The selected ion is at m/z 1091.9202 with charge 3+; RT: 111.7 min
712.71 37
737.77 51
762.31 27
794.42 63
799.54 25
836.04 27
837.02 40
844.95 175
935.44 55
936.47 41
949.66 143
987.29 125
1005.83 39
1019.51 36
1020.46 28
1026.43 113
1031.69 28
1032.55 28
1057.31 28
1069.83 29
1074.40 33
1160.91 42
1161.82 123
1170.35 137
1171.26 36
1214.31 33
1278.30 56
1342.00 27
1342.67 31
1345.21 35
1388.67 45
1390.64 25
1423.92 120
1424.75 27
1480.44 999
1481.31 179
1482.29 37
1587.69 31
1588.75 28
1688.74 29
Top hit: [TMTpro]-K[TMTpro]VEETDIVMQEVETVSQQYLPLS
How sure: 70%
Other candidates: other - 30%
Precursor neutral mass: 3272.739 Da
Annotation:
| m/z | ion |
|---|---|
| 1170.35 | b15++ |
| 1423.92 | b7+ |
| 935.44 | y8+ |
| 737.77 | b1+ |
| 936.47 | y8+ iso1 |
| 1005.83 | b12++ |
| 712.71 | b7++ |
| 762.31 | b8++ |
| 1424.75 | b7+ iso1 |
| 1342.00 | b18++ |

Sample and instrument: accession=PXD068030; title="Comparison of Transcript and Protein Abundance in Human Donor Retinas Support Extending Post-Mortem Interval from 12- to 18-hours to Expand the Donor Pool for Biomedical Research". This sample is of Homo sapiens origin. Recorded for this sample: material: retina (macular punch inferior to fovea); mixed in multiplex: post-mortem interval 12 h and 18 h, 7 donors; fraction: high pH fraction 25% acetonitrile. Digestion protease: trypsin. Spectra were recorded on Orbitrap Eclipse using CID fragmentation. Expect fragment mass errors of up to 0.5 m/z.